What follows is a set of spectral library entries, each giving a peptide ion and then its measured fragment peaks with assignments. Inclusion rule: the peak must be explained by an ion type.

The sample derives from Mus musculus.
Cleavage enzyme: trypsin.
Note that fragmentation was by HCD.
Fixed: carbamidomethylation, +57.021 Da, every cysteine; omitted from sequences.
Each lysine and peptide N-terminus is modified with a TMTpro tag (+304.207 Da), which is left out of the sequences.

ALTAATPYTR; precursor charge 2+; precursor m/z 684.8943
136.076 -> 42 imm Y
158.092 -> 93 y1-NH3
175.119 -> 622 y1
259.140 -> 222 y2-NH3
276.166 -> 69 y2
305.214 -> 184 tag ion
348.256 -> 173 a1
362.171 -> 158 int TPY
376.251 -> 806 b1
422.203 -> 54 y3-NH3
461.340 -> 52 a2
489.336 -> 328 b2
519.256 -> 503 y4-NH3
536.282 -> 363 y4
572.373 -> 57 b3-H2O
590.384 -> 289 b3
620.304 -> 81 y5-NH3
637.328 -> 127 y5
643.411 -> 57 b4-H2O
661.420 -> 312 b4
675.889 -> 428 p-H2O++
708.368 -> 166 y6
732.457 -> 564 b5
779.405 -> 350 y7
805.510 -> 48 a6
815.492 -> 158 b6-H2O
833.505 -> 1000 b6
880.452 -> 587 y8
993.536 -> 759 y9
1093.621 -> 133 b8
Confidence in the match: 99%

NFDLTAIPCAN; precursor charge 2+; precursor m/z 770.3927
120.081 -> 530 imm F
204.098 -> 74 y2
305.214 -> 423 tag ion
329.128 -> 468 int PCA
364.128 -> 214 y3
419.258 -> 142 b1
444.155 -> 247 y4-NH3
461.181 -> 873 y4
566.325 -> 168 b2
681.353 -> 595 b3
794.437 -> 301 b4
877.474 -> 253 b5-H2O
895.486 -> 581 b5
938.524 -> 110 a6
948.513 -> 343 b6-H2O
966.522 -> 1000 b6
1051.611 -> 87 a7
1079.611 -> 276 b7
Confidence in the match: 99%

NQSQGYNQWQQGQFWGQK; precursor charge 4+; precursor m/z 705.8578
120.081 -> 272 imm F
136.076 -> 273 imm Y
159.092 -> 758 imm W
186.087 -> 107 int QG
243.109 -> 57 int NQ
244.108 -> 24 int WG
257.124 -> 35 int QQ
281.680 -> 55 y2-NH3++
305.214 -> 69 tag ion
306.160 -> 56 int FW-CO
314.146 -> 97 int QQG
315.145 -> 60 int QW
333.156 -> 25 int GQF
334.155 -> 63 int FW
403.230 -> 70 y4-NH3++
411.743 -> 38 y4++
419.257 -> 122 b1
429.188 -> 25 int NQW
442.205 -> 23 int QQGQ
443.204 -> 51 int QWQ
451.320 -> 488 y1
461.212 -> 23 int QGQF
463.194 -> 23 int QGYN
519.321 -> 26 a2
547.316 -> 220 b2
562.352 -> 78 y2-NH3
579.379 -> 196 y2
616.337 -> 59 b3-H2O
619.373 -> 91 y3-NH3
634.348 -> 155 b3
636.400 -> 1000 y3
734.413 -> 25 a4
744.396 -> 42 b4-H2O
762.407 -> 261 b4
802.399 -> 31 b5-NH3
805.453 -> 34 y4-NH3
819.428 -> 317 b5
822.479 -> 317 y4
954.496 -> 48 a6
965.462 -> 32 b6-NH3
969.547 -> 140 y5
982.491 -> 227 b6
1096.534 -> 117 b7
1154.627 -> 71 y7
1207.564 -> 42 b8-NH3
1224.593 -> 231 b8
1282.691 -> 35 y8
1382.679 -> 26 a9
1410.666 -> 85 b9
1521.713 -> 23 b10-NH3
1538.733 -> 79 b10
Confidence in the match: 99%